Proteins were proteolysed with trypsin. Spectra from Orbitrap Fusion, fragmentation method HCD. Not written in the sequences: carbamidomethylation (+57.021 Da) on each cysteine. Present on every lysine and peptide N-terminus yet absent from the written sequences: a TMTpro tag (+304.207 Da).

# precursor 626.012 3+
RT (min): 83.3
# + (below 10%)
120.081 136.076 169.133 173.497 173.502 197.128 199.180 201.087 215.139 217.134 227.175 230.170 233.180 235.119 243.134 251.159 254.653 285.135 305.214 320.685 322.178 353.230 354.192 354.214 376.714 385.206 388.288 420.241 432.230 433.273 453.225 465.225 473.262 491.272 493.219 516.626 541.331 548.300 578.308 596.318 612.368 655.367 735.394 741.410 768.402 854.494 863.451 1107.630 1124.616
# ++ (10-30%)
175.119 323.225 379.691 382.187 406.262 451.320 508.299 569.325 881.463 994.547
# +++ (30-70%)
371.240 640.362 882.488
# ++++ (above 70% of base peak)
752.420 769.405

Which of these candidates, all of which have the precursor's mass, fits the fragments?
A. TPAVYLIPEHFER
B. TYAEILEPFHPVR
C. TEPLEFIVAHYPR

Answer: B, TYAEILEPFHPVR. How many b and y ions does each candidate match? 2 for A, 16 for B and 2 for C.

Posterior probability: 0.99
Assigned peaks: 175.119 = y1, 371.240 = y3, 508.299 = y4, 254.653 = y4^2, 655.367 = y5, 752.420 = y6, 376.714 = y6^2, 881.463 = y7, 994.547 = y8, 1107.630 = y9, 406.262 = b1, 569.325 = b2, 640.362 = b3, 769.405 = b4, 882.488 = b5, 1124.616 = b7, 353.230 = y3-H2O, 354.214 = y3-NH3, 491.272 = y4-NH3, 735.394 = y6-NH3, 863.451 = y7-H2O, 432.230 = y7-H2O^2, 541.331 = a2, 612.368 = a3, 741.410 = a4, 854.494 = a5, 169.133 = int(PV-CO), 197.128 = int(PV), 199.180 = int(IL-CO), 201.087 = int(AE), 215.139 = int(EI-CO), 227.175 = int(IL), 235.119 = int(HP), 243.134 = int(EI), 285.135 = int(FH), 382.187 = int(PFH), 578.308 = int(PFHPV), 120.081 = imm. F, 136.076 = imm. Y, 305.214 = intact tag